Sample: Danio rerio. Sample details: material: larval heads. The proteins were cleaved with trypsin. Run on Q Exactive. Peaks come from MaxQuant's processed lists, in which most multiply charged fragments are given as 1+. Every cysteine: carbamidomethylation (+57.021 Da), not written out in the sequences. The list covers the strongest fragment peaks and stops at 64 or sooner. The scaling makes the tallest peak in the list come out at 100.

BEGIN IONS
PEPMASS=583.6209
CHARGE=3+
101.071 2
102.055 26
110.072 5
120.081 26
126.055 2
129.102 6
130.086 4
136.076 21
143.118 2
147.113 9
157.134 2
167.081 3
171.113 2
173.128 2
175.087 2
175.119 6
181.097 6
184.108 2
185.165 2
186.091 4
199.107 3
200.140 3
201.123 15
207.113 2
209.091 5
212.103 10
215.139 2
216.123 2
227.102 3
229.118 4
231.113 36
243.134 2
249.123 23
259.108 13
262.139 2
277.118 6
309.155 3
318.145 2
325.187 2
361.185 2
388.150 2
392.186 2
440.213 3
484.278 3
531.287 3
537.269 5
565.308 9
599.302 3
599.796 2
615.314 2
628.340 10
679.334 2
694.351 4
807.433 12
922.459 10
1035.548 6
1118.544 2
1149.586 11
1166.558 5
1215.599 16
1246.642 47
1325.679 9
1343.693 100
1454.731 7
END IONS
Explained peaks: y(1) 147.113 | y(2) 262.139 | y(4) 565.308 | y(5) 694.351 | y(6) 807.433 | y(7) 922.459 | y(8) 1035.548 | y(9) 1149.586 | y(10) 1246.642 | y(11) 1343.693 | b(2) 277.118 | y(1)-H2O 129.102 | y(1)-NH3 130.086 | y(10)-NH3²⁺ 615.314 | y(11)-H2O 1325.679 | y(12)-H2O 1454.731 | b(2)-H2O 259.108 | b(3)-H2O 388.150 | a(1) 102.055 | a(2) 249.123 | PN-CO internal 184.108 | EP-CO internal 199.107 | LD-CO internal 201.123 | EP-H2O internal 209.091 | PN internal 212.103 | LE-CO internal 215.139 | EP internal 227.102 | LD internal 229.118 | LE internal 243.134 | PPN internal 309.155 | PNL internal 325.187 | PNLD internal 440.213 | PPNLD internal 537.269 | F immonium 120.081
Interpretation: EFEPPNLDLEFRDK
Confidence: 0.99
Modifications: none
Elemental formula: C79H117N19O26
Theoretical neutral mass: 1747.8417 Da
Precursor error: -0.5 ppm
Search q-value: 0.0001
Species: Danio rerio
Order not shown by the fragments: E1-F2, F11-R12